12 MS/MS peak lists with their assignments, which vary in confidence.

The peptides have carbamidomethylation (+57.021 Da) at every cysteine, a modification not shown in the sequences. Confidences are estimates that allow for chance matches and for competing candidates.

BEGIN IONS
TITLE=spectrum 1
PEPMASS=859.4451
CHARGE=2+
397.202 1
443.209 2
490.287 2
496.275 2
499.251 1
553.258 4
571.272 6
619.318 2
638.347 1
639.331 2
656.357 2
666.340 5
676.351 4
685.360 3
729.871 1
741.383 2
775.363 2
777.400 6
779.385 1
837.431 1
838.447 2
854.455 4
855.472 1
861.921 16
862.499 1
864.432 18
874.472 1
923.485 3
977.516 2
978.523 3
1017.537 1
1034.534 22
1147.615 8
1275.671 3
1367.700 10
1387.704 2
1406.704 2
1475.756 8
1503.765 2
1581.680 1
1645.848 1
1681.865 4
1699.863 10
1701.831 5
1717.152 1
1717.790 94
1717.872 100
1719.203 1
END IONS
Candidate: ELAEQLGLSTGEK(+86.04)EK
Reliability: strong
Peaks accounted for:
1034.534 y9
864.432 y7
1147.615 y10
1475.756 y13
571.272 b5
777.400 y6
666.340 b6-H2O
854.455 b8
553.258 b5-H2O
676.351 y5
923.485 b9-H2O
1275.671 y11
443.209 b4
490.287 y3
619.318 y4
741.383 b7
977.516 y8
1387.704 y12-NH3
729.871 y13-NH3++
837.431 b8-NH3
638.347 y11++

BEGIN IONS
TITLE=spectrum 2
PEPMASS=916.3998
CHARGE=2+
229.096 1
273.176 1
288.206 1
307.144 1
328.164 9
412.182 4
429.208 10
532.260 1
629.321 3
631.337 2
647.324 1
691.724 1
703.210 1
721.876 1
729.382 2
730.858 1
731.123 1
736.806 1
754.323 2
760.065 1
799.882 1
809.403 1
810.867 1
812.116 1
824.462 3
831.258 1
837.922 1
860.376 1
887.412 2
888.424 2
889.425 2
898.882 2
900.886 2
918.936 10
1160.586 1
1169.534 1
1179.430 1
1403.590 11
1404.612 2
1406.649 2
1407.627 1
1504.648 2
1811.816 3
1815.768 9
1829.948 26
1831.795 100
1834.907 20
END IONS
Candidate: NNVTPDMM(+15.99)EEMYK(+86.04)K
Reliability: very weak
Alternatives: NNVTPDMMEEM(+15.99)YK(+86.04)K - very weak; NNVTPDM(+15.99)MEEMYKK(+86.04) - very weak
Same sequence; the site is what is uncertain.
Peaks accounted for under the best match:
1831.795 parent
1403.590 y10
429.208 b4
328.164 b3
412.182 b4-NH3
1504.648 y11
754.323 b7-H2O
229.096 b2

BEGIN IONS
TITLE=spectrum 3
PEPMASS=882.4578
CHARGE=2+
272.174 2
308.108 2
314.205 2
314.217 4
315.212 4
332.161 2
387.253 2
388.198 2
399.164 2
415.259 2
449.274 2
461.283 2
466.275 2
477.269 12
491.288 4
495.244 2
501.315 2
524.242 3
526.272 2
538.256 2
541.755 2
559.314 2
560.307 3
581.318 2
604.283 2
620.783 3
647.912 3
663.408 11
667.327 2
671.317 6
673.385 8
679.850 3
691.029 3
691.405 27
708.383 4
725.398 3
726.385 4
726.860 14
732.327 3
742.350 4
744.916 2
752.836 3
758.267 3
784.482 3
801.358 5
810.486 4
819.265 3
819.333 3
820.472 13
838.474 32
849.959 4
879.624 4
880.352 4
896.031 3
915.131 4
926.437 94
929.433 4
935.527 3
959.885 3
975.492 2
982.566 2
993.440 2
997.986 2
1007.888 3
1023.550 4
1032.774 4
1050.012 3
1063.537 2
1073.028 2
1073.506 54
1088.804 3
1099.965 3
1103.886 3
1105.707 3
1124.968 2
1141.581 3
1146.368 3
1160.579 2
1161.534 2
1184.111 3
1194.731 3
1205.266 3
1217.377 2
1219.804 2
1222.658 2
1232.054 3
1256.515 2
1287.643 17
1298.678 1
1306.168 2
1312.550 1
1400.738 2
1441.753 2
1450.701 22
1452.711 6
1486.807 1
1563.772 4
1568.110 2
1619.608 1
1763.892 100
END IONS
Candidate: SLIYK(+86.04)FPSAFYEGR
Reliability: strong
Peaks accounted for:
1763.892 parent
926.437 y8
1073.506 y9
838.474 b6
691.405 b5
1450.701 y11
1287.643 y10
820.472 b6-H2O
477.269 b4
663.408 a5
673.385 b5-H2O
671.317 y5
1563.772 y12
742.350 y6
491.288 int IYK(+86.04)
935.527 b7
524.242 y4
1222.658 b10-H2O
314.205 b3
332.161 int FPS
449.274 a4

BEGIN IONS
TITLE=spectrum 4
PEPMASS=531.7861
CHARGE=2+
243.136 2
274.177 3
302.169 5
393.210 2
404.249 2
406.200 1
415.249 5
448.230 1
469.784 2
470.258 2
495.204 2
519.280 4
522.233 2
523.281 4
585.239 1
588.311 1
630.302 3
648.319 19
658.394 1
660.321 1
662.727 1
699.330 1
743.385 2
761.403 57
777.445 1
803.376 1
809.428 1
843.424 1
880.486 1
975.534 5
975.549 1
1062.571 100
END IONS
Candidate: SK(+86.04)IEDGTVK
Reliability: strong
Peaks accounted for:
1062.571 parent
761.403 y7
648.319 y6
302.169 b2
975.534 y8
519.280 y5
274.177 a2
630.302 y6-H2O
743.385 y7-H2O
404.249 y4
243.136 int IE

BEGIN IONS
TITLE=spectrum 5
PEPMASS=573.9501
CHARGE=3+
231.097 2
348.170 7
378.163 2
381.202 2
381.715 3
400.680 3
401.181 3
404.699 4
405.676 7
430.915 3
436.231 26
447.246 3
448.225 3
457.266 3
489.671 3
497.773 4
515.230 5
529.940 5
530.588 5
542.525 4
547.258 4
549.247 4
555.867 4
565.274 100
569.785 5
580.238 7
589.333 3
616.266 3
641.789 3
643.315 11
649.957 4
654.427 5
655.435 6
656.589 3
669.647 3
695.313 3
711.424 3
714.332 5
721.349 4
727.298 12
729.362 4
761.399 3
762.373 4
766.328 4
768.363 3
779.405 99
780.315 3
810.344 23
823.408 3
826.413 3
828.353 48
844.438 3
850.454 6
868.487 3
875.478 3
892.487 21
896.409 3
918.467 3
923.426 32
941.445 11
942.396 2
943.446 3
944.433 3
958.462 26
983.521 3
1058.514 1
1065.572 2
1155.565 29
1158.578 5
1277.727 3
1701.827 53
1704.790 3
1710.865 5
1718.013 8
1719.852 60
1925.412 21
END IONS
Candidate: DPHTEFTLK(+86.04)EFNR
Reliability: strong
Peaks accounted for:
565.274 y4
779.405 y5
828.353 b7
923.426 b8-H2O
1155.565 b9
436.231 y3
810.344 b7-H2O
892.487 y6
727.298 b6
941.445 b8
405.676 b7-H2O++
580.238 b5
547.258 y4-H2O
762.373 y5-NH3
761.399 y5-H2O
457.266 int LK(+86.04)E
381.202 y5-H2O++
378.163 int TEF
231.097 int TE

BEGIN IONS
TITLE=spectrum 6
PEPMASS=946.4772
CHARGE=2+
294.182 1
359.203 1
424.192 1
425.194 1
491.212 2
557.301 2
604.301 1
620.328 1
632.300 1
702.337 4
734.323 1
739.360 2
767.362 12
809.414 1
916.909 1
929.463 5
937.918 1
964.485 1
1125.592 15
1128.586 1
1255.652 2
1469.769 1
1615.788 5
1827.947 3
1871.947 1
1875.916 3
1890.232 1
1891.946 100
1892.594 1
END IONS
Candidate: YLM(+15.99)K(+86.04)EPVLNDDLPSR
Reliability: weak
Peaks accounted for:
1891.946 parent
1125.592 y10
767.362 b5
929.463 y8
1615.788 y13
702.337 y6
359.203 y3
604.301 int LM(+15.99)K(+86.04)E
424.192 b3

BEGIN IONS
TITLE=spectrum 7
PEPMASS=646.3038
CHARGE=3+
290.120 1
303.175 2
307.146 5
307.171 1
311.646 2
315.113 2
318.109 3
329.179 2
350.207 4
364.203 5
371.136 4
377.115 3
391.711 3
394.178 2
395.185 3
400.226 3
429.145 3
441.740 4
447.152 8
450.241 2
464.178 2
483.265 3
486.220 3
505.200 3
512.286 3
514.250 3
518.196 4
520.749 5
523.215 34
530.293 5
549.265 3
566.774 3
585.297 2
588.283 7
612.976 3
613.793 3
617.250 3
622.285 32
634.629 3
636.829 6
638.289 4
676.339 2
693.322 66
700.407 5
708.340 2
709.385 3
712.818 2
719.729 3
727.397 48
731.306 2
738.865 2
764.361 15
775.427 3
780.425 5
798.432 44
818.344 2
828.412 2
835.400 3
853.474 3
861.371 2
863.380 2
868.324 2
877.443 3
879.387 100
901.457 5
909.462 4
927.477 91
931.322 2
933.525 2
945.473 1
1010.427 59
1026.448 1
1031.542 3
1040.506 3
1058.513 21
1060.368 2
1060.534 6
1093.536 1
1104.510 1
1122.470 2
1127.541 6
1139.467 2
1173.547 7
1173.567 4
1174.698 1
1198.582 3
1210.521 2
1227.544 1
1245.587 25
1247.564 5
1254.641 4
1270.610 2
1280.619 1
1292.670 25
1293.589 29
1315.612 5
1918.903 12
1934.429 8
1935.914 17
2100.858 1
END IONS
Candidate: VPQSTK(+86.04)AEMDAAVESCK
Reliability: strong
Peaks accounted for:
879.387 y8
927.477 b8
693.322 y6
1010.427 y9
727.397 b6
798.432 b7
523.215 y4
622.285 y5
1058.513 b9
764.361 y7
447.152 int AEMD
1173.547 b10
364.203 b6++
307.146 y2
1315.612 b12
780.425 b7-H2O
909.462 b8-H2O
318.109 int MDA
613.793 b11-H2O++
709.385 b6-H2O
1040.506 b9-H2O
505.200 y4-H2O
377.115 int ESC
394.178 y3
861.371 y8-H2O
1210.521 y11
1139.467 y10
712.818 y12++
311.646 y5++
307.171 b3-H2O
1227.544 b11-NH3
290.120 y2-NH3

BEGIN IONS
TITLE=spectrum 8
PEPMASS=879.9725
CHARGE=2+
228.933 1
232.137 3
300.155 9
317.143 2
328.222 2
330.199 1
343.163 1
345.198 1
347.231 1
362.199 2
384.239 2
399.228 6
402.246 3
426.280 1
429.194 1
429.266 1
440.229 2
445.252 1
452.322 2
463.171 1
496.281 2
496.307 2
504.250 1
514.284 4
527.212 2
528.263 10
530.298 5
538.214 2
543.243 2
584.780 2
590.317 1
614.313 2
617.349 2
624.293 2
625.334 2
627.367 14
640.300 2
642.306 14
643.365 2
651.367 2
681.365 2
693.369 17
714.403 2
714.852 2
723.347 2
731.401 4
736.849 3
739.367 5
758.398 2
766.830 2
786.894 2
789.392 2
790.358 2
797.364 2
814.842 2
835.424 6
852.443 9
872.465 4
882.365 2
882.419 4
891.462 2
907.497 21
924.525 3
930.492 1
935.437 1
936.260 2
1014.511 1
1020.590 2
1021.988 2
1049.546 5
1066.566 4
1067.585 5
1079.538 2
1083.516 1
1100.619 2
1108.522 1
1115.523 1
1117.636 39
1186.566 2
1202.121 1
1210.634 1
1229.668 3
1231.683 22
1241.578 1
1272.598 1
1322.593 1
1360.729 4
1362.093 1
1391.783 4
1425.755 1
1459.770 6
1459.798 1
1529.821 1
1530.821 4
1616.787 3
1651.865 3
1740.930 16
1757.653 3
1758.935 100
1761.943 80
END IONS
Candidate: DLAVENPIK(+86.04)YQGLGR
Reliability: strong
Peaks accounted for:
1758.935 parent
1117.636 y9
1231.683 y10
907.497 y7
693.369 y6
642.306 b6
528.263 b5
300.155 b3
852.443 b8
835.424 b8-NH3
399.228 b4
530.298 y5
1049.546 b9-NH3
739.367 b7
1530.821 y13
1066.566 b9
1360.729 y11
232.137 y2
402.246 y4
1020.590 y8
614.313 a6
624.293 b6-H2O
1100.619 y9-NH3
343.163 int VEN
1459.798 y12

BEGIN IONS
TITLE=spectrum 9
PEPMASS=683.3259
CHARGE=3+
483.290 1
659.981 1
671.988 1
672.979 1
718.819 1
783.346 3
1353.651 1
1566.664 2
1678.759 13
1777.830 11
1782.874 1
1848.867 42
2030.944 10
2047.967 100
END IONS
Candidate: AQAVLEEDHYGMEDVK(+86.04)K
Reliability: very weak
Alternatives: AQAVLEEDHYGMEDVKK(+86.04) - very weak
Same sequence; the site is what is uncertain.
Peaks accounted for under the best match:
2047.967 parent
1848.867 y15
1678.759 y13
1777.830 y14
783.346 y12++
483.290 b5
718.819 y11++

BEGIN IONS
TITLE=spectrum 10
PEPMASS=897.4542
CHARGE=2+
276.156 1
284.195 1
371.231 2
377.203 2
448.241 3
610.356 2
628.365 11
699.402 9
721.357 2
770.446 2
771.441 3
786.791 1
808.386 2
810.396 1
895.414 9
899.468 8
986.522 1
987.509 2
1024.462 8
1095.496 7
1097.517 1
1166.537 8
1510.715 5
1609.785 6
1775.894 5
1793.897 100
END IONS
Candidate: ALVSGK(+72.02)AAESSAMAATEK
Reliability: strong
Peaks accounted for:
1793.897 parent
628.365 b6
895.414 y9
699.402 b7
899.468 b9
1166.537 y12
1024.462 y10
1095.496 y11
1609.785 y16
1510.715 y15
448.241 y4
808.386 y8
610.356 b6-H2O
377.203 y3
721.357 y7
770.446 b8
371.231 b4
276.156 y2
284.195 b3
986.522 b10

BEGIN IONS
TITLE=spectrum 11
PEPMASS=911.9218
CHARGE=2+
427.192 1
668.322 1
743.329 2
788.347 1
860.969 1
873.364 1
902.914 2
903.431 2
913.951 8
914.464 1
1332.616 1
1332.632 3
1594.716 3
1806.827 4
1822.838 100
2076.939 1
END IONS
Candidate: EVFDPAEQYK(+86.04)MDHK
Reliability: very weak
Alternatives: EVFDPAEQYKMDHK(+86.04) - very weak
Same sequence; the site is what is uncertain.
Peaks accounted for under the best match:
1822.838 parent
1332.632 y10
1594.716 y12
902.914 parent-H2O++
788.347 b7

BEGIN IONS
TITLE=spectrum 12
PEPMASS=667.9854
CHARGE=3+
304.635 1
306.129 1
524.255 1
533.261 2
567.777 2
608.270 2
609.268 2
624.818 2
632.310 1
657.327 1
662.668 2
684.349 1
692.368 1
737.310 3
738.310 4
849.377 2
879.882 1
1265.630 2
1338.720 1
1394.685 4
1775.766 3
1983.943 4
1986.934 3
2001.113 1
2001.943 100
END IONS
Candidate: LLK(+86.04)NHDEESLECLCR
Reliability: very weak
Peaks accounted for:
2001.943 parent
1394.685 b11
1775.766 y13
737.310 y5
567.777 b9-H2O++
533.261 b8++
624.818 b10-NH3++
1265.630 b10
608.270 y4
879.882 y13-NH3++
304.635 y4++
524.255 b8-H2O++

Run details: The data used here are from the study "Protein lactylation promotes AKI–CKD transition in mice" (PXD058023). The sample was obtained from Mus musculus. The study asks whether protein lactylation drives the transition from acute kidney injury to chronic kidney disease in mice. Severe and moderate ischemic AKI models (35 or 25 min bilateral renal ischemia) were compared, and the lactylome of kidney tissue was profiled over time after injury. Enzymatic digestion was performed using trypsin. Data were collected on timsTOF Pro. The peak lists were processed by MaxQuant, which moves fragments of known charge to their 1+ m/z.